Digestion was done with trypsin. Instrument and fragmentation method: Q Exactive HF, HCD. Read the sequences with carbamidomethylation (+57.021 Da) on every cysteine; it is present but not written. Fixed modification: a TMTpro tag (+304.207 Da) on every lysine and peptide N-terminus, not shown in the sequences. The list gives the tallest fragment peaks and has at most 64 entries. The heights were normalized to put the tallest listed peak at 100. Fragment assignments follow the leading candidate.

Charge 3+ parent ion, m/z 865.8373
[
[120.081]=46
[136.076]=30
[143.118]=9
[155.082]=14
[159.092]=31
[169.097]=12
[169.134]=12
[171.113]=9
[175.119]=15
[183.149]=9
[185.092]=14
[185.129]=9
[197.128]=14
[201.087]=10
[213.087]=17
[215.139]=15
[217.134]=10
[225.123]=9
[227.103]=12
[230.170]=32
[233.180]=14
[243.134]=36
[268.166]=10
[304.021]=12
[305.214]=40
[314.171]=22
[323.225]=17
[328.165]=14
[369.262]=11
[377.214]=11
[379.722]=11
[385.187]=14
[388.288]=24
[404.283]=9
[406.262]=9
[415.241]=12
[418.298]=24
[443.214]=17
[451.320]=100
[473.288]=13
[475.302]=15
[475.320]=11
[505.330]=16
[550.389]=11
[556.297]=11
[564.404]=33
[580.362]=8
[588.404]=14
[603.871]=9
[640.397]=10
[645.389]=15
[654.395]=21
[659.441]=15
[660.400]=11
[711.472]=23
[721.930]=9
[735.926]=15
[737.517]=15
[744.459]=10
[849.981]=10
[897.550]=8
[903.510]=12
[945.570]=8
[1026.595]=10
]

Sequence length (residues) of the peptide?
It contains 14 residues.

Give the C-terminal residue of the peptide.
K = lysine.

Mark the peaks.
y1 +K: 451.320
y2 +L: 564.404
y3 +F: 711.472
y4 +W: 897.550
y5 +E: 1026.595
b1 +K: 737.517
b1^2: 369.262
b3^2 +PD: 475.302
b6^2 +SLG: 603.871
b7^2 +T: 654.395
b8^2 +Y: 735.926
b10^2 +VE: 849.981
b7-H2O^2: 645.389
immonium F: 120.081
immonium Y: 136.076
immonium W: 159.092
intact tag: 305.214

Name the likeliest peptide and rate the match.
* KPDSLGTYVEWFLK	confident, 99%

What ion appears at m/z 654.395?
The m/z 654.395 peak is b7^2, meaning the first 7 residues (KPDSLGT), charge 2+.

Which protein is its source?
Sulfotransferase 2A1 (Sult2a1, P15709), residues 141 to 154; it is shared, with other genes numbering 3.